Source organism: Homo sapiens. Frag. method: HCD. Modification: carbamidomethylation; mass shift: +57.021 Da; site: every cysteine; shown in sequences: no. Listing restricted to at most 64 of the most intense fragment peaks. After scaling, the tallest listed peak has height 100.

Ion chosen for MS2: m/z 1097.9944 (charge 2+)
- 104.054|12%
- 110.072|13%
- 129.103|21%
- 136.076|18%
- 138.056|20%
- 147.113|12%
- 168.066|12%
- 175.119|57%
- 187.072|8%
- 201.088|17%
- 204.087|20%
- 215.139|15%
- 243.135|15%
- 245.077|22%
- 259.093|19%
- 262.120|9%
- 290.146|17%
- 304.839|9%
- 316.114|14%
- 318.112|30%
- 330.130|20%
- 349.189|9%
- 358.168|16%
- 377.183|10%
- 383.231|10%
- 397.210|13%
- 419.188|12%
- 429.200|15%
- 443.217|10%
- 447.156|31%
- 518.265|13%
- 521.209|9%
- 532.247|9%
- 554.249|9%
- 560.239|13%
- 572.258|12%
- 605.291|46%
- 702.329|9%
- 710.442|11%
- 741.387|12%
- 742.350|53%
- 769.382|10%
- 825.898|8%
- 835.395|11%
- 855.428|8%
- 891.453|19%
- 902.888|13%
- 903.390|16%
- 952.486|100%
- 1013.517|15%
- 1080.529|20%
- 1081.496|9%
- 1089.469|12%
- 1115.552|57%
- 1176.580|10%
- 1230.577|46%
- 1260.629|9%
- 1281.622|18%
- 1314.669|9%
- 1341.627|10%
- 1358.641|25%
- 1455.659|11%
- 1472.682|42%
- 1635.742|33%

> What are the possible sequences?
  MADELYNQDYPIHSVEDR: 0.99

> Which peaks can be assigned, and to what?
952.486 y8, 1115.552 y9, 175.119 y1, 742.350 y6, 605.291 y5, 1230.577 y10, 1472.682 y12, 1635.742 y13, 447.156 b4, 318.112 b3, 1358.641 y11, 245.077 int. DE, 136.076 imm(Y), 290.146 y2, 429.200 int. ADEL, 243.135 int. EL, 215.139 int. EL-CO, 316.114 int. ADE, 560.239 b5, 110.072 imm(H), 104.054 imm(M), 419.188 y3, 1089.469 precursor-NH3²⁺, 1455.659 y12-NH3, 532.247 a5, 187.072 int. AD, 855.428 y7

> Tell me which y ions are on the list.
y1, y2, y3, y5, y6, y7, y8, y9, y10, y11, y12 and y13.

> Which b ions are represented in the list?
b3, b4 and b5.